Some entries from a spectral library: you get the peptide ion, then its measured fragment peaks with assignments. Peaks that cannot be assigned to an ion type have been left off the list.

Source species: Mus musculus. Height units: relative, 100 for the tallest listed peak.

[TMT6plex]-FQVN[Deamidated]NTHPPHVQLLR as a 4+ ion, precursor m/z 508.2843
110.0718 100 imm(H)
120.0813 34 imm(F)
175.1197 18 y1
230.1709 35 cleaved tag
235.1196 21 int. HP
349.2445 10 a1
377.2396 31 b1
383.2412 19 y6^2
401.2881 14 y3
431.7676 16 y7^2
480.2941 19 y8^2
505.2986 50 b2
529.3471 35 y4
628.4160 33 y5
719.3948 25 b4
765.4756 15 y6
833.4385 14 b5
862.5289 25 y7
934.4870 13 b6
959.5816 38 y8
Confidence in the match: 85%
Lower-ranked matches: [TMT6plex]-FQVNN[Deamidated]THPPHVQLLR [15%]

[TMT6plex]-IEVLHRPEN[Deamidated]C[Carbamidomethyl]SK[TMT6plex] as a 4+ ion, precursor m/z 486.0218
110.0717 39 imm(H)
133.0435 19 imm(C(cam))
230.1708 51 cleaved tag
294.1681 12 int. HR
315.2600 16 a1
343.2549 48 b1
376.2765 41 y1
444.3029 13 a2
463.3088 39 y2
472.2979 100 b2
543.3719 14 a3
560.7860 10 y7^2
571.3666 48 b3
623.3403 14 y3
629.3157 27 y8^2
659.8713 20 b9^2
684.4513 15 b4
685.8575 9 y9^2
738.3671 5 y4
964.4639 16 y6
Confidence in the match: 99%